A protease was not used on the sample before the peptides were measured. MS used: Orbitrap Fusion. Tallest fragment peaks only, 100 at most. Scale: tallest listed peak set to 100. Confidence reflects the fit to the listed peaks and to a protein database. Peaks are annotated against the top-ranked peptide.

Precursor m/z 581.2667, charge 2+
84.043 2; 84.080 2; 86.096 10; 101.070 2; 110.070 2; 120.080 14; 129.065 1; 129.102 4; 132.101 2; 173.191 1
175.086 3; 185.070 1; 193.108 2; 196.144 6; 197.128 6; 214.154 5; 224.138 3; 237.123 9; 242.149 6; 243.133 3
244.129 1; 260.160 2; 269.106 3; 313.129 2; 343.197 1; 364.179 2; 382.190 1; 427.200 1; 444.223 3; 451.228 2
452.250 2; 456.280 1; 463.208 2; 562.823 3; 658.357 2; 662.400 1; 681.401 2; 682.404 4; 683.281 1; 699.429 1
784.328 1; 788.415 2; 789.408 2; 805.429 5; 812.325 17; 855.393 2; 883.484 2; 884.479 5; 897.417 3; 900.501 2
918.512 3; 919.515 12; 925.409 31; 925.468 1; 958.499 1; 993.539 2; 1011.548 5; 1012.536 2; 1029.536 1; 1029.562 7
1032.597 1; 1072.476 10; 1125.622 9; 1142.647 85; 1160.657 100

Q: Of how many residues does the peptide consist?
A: 10 residues in total.

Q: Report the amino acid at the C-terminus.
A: Alanine [A].

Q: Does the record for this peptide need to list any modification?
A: None.

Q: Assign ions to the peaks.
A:
ion	m/z
y2 +FA	237.123
b2 +HM	269.106
b3 +I	382.190
b6 +EDG	683.281
b7 +E	812.325
b8 +I	925.409
b8^2	463.208
b9 +F	1072.476
b3-18	364.179
a7	784.328
a8	897.417
imm L/I	86.096
imm H	110.070
imm F	120.080

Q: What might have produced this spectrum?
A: HMIEDGEIFA
Reliability: 99%

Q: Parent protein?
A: COP9 signalosome complex subunit 3 (COPS3, Q9UNS2), residues 340 to 349.

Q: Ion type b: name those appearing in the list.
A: b2, b3, b6, b7, b8 and b9.